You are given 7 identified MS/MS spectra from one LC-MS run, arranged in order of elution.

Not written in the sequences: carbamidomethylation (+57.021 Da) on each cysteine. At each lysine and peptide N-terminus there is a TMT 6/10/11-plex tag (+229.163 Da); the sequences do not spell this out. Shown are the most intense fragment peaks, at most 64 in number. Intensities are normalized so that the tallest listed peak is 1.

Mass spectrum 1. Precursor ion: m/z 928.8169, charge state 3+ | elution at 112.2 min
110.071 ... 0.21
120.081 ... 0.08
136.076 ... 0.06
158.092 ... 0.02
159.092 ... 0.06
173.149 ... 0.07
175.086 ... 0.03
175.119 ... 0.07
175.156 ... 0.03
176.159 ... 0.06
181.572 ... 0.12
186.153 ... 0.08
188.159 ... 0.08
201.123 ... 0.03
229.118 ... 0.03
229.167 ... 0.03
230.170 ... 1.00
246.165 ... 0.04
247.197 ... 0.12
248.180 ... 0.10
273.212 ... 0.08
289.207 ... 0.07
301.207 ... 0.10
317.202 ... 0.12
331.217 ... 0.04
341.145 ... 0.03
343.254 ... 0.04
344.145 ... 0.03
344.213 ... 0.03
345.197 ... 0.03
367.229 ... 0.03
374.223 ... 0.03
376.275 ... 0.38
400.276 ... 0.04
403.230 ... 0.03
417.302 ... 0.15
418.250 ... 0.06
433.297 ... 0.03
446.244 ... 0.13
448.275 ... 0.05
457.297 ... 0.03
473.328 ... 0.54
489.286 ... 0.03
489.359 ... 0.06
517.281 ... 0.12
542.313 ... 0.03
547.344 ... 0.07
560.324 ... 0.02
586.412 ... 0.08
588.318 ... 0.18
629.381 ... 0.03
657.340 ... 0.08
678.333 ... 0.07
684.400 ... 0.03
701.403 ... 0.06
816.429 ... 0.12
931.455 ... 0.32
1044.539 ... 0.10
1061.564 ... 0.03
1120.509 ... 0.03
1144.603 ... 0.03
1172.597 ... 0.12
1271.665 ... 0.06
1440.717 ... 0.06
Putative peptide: SGPADSFNDRVFASEMNAGIIK (0.90)
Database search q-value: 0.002; Organism: Mus musculus; Stretches of unproven order: P3-A4, S6-D9, R10-I20
Peaks accounted for:
- Imm-F, 120.08
- tag ion, 230.17
- a1, 289.21
- b1, 317.20
- b2, 374.22
- y1, 376.28
- y2, 489.36
- b4, 542.31
- b5, 657.34
- b9, 1120.51

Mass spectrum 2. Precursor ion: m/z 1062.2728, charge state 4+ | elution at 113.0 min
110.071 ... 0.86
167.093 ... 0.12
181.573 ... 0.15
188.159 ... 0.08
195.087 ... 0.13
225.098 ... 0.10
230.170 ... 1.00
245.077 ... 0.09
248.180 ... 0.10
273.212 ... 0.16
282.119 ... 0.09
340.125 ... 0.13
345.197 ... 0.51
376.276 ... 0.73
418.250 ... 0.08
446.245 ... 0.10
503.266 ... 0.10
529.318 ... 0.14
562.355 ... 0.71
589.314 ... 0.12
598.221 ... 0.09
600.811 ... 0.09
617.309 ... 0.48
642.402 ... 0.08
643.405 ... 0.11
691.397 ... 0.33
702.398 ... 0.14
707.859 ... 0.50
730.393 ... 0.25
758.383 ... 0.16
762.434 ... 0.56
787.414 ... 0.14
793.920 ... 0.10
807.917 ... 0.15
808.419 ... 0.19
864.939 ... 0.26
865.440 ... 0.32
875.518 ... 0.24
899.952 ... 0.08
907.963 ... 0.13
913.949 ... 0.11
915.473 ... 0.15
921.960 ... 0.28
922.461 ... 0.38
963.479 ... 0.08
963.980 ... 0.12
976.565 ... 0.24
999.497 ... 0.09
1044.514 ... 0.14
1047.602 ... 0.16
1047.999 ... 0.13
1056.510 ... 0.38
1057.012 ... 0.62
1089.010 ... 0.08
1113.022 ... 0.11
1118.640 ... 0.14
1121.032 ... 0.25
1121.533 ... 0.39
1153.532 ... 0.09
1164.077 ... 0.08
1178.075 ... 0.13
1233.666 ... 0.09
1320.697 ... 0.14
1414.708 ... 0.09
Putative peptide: DTGNIGQERVDTVNNM[Oxidation]ADELINSGHSDAATIAEWK (0.99)
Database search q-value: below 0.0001; Organism: Mus musculus; Stretches of unproven order: V10-D11, M16-H25
Peaks accounted for:
- Imm-H, 110.07
- internal GH-CO, 167.09
- internal GH, 195.09
- internal HS, 225.10
- tag ion, 230.17
- internal DE, 245.08
- internal SGH, 282.12
- internal HSD, 340.13
- b1, 345.20
- y1, 376.28
- a2, 418.25
- b2, 446.25
- b3, 503.27
- y2, 562.36
- a4, 589.31
- b9^2, 600.81
- b4, 617.31
- y3, 691.40
- a5, 702.40
- b11^2, 707.86
- b5, 730.39
- b12^2, 758.38
- y4, 762.43
- b6, 787.41
- b13^2, 807.92
- b13^2 M+1, 808.42
- b14^2, 864.94
- b14^2 M+1, 865.44
- y5, 875.52
- b7, 915.47
- b15^2, 921.96
- b15^2 M+1, 922.46
- y6, 976.57
- b8, 1044.51
- y7, 1047.60
- y8, 1118.64
- y9, 1233.67
- y10, 1320.70
- b11, 1414.71

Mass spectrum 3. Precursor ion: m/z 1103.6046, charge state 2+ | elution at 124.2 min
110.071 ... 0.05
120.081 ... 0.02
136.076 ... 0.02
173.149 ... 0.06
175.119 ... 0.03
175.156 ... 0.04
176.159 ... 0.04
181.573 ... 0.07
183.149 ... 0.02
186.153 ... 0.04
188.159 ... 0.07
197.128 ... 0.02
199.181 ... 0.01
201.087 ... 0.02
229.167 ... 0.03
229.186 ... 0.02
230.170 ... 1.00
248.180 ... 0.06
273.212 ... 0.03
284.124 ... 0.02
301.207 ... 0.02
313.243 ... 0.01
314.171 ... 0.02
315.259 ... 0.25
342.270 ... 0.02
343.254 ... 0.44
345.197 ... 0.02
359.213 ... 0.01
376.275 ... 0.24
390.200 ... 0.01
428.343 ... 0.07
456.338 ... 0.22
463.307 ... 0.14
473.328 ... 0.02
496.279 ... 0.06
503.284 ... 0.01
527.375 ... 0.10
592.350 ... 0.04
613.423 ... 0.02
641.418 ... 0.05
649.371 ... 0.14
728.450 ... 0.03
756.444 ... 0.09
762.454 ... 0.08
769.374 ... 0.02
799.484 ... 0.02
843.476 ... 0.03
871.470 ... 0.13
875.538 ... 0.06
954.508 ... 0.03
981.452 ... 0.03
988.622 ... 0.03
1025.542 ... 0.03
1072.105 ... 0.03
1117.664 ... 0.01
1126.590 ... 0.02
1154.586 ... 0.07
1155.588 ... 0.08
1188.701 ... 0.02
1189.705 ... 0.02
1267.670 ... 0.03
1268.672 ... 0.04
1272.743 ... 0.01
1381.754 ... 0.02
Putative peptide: LIANDDM[Oxidation]AELLLGESK (0.99)
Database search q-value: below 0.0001; Organism: Mus musculus; Stretches of unproven order: none
Peaks accounted for:
- internal AE, 201.09
- tag ion, 230.17
- internal AEL, 314.17
- a1, 315.26
- b1, 343.25
- y1, 376.28
- a2, 428.34
- b2, 456.34
- y2, 463.31
- b3, 527.38
- y3, 592.35
- a4, 613.42
- b4, 641.42
- y4, 649.37
- a5, 728.45
- b5, 756.44
- y5, 762.45
- a6, 843.48
- b6, 871.47
- y6, 875.54
- b7-CH4SO, 954.51
- y7, 988.62
- b8-CH4SO, 1025.54
- y8, 1117.66
- b9-CH4SO, 1154.59
- b9-CH4SO M+1, 1155.59
- y9, 1188.70
- b10-CH4SO, 1267.67

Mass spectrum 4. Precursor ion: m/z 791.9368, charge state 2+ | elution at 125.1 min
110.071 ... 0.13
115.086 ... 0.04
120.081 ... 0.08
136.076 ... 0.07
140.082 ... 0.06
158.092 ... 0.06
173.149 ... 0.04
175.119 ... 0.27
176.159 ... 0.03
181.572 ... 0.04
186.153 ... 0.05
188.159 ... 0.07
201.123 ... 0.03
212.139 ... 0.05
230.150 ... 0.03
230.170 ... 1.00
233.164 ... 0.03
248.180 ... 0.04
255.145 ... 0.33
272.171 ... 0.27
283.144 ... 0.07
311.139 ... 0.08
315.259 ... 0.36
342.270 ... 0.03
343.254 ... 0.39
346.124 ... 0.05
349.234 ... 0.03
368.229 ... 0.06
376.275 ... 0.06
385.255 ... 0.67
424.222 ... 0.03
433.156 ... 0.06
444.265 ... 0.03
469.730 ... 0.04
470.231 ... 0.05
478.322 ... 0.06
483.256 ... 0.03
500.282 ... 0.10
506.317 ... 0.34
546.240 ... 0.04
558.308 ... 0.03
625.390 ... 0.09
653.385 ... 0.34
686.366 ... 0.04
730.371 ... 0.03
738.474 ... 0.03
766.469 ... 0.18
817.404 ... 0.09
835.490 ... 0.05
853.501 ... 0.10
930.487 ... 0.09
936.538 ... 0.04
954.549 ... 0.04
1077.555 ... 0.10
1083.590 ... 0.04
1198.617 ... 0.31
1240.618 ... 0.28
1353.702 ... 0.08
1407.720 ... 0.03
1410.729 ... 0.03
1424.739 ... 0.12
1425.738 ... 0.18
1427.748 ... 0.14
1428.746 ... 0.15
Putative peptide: IYFLSTEDLPR (0.99)
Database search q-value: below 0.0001; Organism: Mus musculus; Stretches of unproven order: none
Peaks accounted for:
- Imm-F, 120.08
- Imm-Y, 136.08
- y1-NH3, 158.09
- y1, 175.12
- internal LS, 201.12
- tag ion, 230.17
- y2-NH3, 255.15
- y2, 272.17
- internal YF-CO, 283.14
- internal YF, 311.14
- a1, 315.26
- b1, 343.25
- internal TED, 346.12
- y3-NH3, 368.23
- y3, 385.26
- internal YFL, 424.22
- internal STED, 433.16
- a2, 478.32
- y4-NH3, 483.26
- y4, 500.28
- b2, 506.32
- a3, 625.39
- b3, 653.39
- y6, 730.37
- a4, 738.47
- b4, 766.47
- y7, 817.40
- b5-H2O, 835.49
- b5, 853.50
- y8, 930.49
- b6-H2O, 936.54
- b6, 954.55
- y9, 1077.56
- b7, 1083.59
- b8, 1198.62
- y10, 1240.62

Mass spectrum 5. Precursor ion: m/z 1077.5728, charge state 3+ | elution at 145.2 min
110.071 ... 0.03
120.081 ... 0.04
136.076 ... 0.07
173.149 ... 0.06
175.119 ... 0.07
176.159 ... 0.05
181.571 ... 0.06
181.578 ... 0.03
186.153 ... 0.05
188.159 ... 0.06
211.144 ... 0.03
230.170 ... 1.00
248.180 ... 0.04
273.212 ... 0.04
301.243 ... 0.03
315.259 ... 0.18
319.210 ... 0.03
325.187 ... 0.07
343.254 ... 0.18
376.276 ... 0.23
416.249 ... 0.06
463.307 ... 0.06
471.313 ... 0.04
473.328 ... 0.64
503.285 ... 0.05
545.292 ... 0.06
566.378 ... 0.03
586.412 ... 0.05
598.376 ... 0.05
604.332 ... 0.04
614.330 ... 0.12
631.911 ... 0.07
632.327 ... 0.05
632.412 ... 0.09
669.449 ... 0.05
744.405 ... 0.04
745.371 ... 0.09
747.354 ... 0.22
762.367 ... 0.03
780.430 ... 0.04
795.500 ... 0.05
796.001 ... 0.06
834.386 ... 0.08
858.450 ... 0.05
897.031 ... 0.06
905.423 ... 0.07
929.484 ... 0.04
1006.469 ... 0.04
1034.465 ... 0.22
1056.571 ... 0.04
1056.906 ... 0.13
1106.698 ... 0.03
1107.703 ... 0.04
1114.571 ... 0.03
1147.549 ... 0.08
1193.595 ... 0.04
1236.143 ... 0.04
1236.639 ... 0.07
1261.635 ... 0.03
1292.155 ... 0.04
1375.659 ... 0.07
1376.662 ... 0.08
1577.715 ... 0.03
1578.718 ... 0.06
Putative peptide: ICEDSAEILDSDVLDRPLNIM[Oxidation]IPK (0.99)
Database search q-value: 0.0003; Organism: Mus musculus; Stretches of unproven order: L9-D10, S11-D12, V13-M21
Peaks accounted for:
- tag ion, 230.17
- a1, 315.26
- internal PLN, 325.19
- b1, 343.25
- y1, 376.28
- y2, 473.33
- b2, 503.29
- y3, 586.41
- a3, 604.33
- b3, 632.33
- y4-CH4SO, 669.45
- b4, 747.35
- b5, 834.39
- b6, 905.42
- a7, 1006.47
- b7, 1034.47
- b8, 1147.55
- b10, 1375.66
- b10 M+1, 1376.66
- b12, 1577.72
- b12 M+1, 1578.72

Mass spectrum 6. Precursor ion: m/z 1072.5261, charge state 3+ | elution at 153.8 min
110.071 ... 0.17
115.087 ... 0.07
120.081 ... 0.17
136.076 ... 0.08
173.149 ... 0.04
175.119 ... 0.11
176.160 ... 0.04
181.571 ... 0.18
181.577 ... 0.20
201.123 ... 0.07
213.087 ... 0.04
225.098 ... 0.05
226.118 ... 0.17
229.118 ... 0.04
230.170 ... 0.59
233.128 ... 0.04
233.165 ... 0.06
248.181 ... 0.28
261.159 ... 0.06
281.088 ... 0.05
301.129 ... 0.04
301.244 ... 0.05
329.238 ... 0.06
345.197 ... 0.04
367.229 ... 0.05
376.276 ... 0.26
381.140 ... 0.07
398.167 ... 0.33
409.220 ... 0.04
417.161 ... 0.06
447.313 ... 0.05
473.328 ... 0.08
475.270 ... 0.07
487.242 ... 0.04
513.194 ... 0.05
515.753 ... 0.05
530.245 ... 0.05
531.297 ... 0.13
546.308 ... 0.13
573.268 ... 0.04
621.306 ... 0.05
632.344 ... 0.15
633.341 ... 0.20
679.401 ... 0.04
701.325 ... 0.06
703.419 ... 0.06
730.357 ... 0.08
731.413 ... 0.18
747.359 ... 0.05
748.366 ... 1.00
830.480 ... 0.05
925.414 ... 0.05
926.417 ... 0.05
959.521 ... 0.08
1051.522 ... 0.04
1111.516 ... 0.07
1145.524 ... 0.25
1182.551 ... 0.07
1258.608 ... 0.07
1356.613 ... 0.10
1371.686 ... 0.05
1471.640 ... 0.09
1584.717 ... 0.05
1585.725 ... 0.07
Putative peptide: GSTASDPQGDLLFLLDSSASVSHYEFSR (0.99)
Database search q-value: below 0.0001; Organism: Mus musculus; Stretches of unproven order: G1-T3, P7-D10, F13-L14, S20-V21, S22-H23, Y24-E25, F26-S27
Peaks accounted for:
- Imm-H, 110.07
- Imm-F, 120.08
- Imm-Y, 136.08
- y1, 175.12
- internal DL-CO, 201.12
- internal DP, 213.09
- internal SH, 225.10
- internal PQ, 226.12
- internal DL, 229.12
- tag ion, 230.17
- internal LF-CO, 233.17
- internal LF, 261.16
- internal HY, 301.13
- internal DPQG, 398.17
- y3, 409.22
- b3, 475.27
- b4, 546.31
- b5, 633.34
- y5, 701.33
- b6-H2O, 730.36
- b6, 748.37
- y7, 925.41
- y9, 1111.52
- b10, 1145.52
- y10, 1182.55
- b11, 1258.61
- y12, 1356.61
- b12, 1371.69
- y13, 1471.64
- y14, 1584.72
- y14 M+1, 1585.73

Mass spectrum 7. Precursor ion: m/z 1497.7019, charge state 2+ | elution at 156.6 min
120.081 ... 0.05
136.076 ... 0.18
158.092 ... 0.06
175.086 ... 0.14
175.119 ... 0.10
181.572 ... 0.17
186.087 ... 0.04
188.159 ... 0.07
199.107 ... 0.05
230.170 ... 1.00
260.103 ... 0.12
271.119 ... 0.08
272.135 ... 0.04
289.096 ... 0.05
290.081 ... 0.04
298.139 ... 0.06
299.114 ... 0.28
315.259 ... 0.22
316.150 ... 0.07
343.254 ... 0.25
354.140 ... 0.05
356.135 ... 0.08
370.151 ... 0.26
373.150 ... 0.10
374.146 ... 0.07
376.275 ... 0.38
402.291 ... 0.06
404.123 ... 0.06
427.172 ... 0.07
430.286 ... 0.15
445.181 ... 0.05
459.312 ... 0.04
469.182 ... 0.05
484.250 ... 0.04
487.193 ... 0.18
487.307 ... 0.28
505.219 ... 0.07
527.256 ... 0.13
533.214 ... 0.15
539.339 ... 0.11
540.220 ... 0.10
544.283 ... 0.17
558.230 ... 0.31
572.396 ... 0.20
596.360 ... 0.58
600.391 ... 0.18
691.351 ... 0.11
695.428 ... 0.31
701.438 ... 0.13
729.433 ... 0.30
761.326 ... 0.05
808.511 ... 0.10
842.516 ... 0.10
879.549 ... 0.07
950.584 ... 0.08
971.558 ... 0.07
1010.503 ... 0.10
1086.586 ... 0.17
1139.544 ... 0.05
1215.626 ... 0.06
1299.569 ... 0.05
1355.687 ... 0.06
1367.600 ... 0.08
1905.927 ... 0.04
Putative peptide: LSGLELEDEGM[Oxidation]YICEFATFPTGNR (0.99)
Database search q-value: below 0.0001; Organism: Mus musculus; Stretches of unproven order: G10-I13, F16-T18, P20-N23
Peaks accounted for:
- Imm-F, 120.08
- Imm-Y, 136.08
- y1-NH3, 158.09
- y1, 175.12
- tag ion, 230.17
- y2-NH3, 272.14
- a1, 315.26
- b1, 343.25
- a2, 402.29
- b2, 430.29
- a3, 459.31
- b3, 487.31
- y5-NH3, 527.26
- y5, 544.28
- a4, 572.40
- b4, 600.39
- y6, 691.35
- a5, 701.44
- b5, 729.43
- b6, 842.52
- b7, 971.56
- y9, 1010.50
- b8, 1086.59
- y10, 1139.54
- b9, 1215.63
- y11, 1299.57
- b11-CH4SO, 1355.69

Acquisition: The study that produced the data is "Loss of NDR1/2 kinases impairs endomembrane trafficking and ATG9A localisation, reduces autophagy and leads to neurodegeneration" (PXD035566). Biological source: Mus musculus. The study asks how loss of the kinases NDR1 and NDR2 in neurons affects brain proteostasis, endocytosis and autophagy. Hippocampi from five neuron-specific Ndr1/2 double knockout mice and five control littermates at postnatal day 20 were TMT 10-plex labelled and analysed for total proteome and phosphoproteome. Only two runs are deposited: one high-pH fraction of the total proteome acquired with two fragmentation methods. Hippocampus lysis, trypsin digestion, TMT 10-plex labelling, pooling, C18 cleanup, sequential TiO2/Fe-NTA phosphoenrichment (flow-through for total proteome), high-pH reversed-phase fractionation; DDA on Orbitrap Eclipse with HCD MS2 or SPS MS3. Experimental condition: strain: C57BL/6J background; material: hippocampus; time: postnatal day 20; extract: total proteome (phospho-enrichment flow-through), high-pH reversed-phase fraction; tmt mix: 5 control and 5 Ndr1/2 double knockout hippocampi; fraction: high-pH fraction 4. Digest: trypsin. Measured on Orbitrap Eclipse (HCD).